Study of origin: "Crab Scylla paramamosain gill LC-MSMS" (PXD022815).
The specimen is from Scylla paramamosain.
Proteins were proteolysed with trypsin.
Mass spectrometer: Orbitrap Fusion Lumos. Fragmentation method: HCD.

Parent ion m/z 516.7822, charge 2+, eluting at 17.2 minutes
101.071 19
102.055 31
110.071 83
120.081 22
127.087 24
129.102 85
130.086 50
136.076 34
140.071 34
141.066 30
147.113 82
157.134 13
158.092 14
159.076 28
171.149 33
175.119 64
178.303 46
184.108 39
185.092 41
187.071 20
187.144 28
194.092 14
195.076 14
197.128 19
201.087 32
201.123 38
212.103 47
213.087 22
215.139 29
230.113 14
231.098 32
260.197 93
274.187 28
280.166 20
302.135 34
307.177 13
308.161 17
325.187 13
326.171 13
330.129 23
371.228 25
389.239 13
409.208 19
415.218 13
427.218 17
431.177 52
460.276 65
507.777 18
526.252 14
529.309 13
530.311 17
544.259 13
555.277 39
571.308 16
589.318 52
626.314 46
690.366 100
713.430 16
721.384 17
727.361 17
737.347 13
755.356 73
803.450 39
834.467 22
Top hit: QTLTEAEIK
Confidence: near certain
Order not shown by the fragments: Q1-T2
Peaks accounted for: [(147.113, "y1"), (260.197, "y2"), (389.239, "y3"), (460.276, "y4"), (589.318, "y5"), (690.366, "y6"), (803.450, "y7"), (230.113, "b2"), (129.102, "y1-H2O"), (130.086, "y1-NH3"), (371.228, "y3-H2O"), (571.308, "y5-H2O"), (212.103, "b2-H2O"), (213.087, "b2-NH3"), (325.187, "b3-H2O"), (326.171, "b3-NH3"), (427.218, "b4-NH3"), (555.277, "b5-H2O"), (626.314, "b6-H2O"), (755.356, "b7-H2O"), (101.071, "a1"), (507.777, "p-H2O²⁺"), (187.144, "int. TL-CO"), (197.128, "int. TL-H2O"), (201.087, "int. EA"), (215.139, "int. TL"), (231.098, "int. TE"), (302.135, "int. TEA"), (330.129, "int. EAE"), (415.218, "int. LTEA"), (431.177, "int. TEAE"), (102.055, "immonium E")]